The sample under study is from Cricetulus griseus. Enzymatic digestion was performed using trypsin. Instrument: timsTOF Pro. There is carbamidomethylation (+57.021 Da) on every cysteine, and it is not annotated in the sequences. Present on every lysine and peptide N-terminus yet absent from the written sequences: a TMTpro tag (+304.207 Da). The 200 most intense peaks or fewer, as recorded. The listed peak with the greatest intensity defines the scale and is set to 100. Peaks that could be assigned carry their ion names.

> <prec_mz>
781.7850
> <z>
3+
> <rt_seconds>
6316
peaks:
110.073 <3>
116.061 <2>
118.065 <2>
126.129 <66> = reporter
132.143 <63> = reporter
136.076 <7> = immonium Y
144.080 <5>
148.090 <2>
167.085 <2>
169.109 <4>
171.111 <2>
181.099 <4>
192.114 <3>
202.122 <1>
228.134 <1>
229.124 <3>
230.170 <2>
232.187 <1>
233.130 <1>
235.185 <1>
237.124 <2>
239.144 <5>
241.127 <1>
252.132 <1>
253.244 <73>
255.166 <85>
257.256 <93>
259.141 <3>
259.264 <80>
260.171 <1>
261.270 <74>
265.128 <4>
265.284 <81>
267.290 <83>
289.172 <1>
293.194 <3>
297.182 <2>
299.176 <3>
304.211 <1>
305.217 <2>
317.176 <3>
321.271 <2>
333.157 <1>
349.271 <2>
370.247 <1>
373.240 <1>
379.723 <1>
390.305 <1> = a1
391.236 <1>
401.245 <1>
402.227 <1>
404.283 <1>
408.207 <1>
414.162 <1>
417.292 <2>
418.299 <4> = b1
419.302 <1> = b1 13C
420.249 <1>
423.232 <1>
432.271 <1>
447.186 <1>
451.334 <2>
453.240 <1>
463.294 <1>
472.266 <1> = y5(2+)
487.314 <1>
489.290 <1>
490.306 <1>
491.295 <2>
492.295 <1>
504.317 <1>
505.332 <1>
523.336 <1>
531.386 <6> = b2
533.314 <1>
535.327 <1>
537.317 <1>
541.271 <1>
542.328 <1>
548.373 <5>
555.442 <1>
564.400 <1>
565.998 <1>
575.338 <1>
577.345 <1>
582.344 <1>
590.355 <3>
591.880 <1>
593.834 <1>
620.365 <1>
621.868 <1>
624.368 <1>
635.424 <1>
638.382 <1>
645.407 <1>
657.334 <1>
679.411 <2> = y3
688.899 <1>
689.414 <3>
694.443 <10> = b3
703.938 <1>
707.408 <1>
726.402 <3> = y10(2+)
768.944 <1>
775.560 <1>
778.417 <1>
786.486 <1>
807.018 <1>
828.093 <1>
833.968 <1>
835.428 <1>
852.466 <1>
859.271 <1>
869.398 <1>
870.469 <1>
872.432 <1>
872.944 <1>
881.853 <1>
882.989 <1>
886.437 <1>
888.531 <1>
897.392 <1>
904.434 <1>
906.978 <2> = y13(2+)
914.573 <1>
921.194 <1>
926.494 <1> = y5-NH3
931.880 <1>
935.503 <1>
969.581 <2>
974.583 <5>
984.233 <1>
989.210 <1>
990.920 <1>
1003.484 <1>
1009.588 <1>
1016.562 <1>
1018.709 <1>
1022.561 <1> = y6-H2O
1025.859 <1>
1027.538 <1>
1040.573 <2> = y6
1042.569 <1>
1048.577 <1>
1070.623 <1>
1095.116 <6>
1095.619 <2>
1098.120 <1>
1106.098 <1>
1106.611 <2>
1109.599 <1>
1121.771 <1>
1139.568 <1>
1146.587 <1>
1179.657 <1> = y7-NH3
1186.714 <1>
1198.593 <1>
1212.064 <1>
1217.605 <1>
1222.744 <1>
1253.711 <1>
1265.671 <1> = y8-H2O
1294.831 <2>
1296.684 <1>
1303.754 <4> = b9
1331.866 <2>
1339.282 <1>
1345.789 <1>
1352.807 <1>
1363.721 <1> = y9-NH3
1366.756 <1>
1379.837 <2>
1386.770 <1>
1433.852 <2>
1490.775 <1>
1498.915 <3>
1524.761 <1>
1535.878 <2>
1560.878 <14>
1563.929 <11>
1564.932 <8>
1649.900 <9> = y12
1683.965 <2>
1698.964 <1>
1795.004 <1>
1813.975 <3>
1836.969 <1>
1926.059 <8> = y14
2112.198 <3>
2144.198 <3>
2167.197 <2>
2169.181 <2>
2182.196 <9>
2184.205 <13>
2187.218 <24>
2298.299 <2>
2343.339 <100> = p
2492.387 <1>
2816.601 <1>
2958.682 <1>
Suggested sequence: IIYPTAPSRPYTPMK [good, 85%]
Calculated monoisotopic mass: 2342.3318 Da; Cleavages seen: 7 of 14; Precursor neutral mass: 2342.333 Da; Residues the ladder does not order: P4-T5, A6-R9, Y11-T12, P13-K15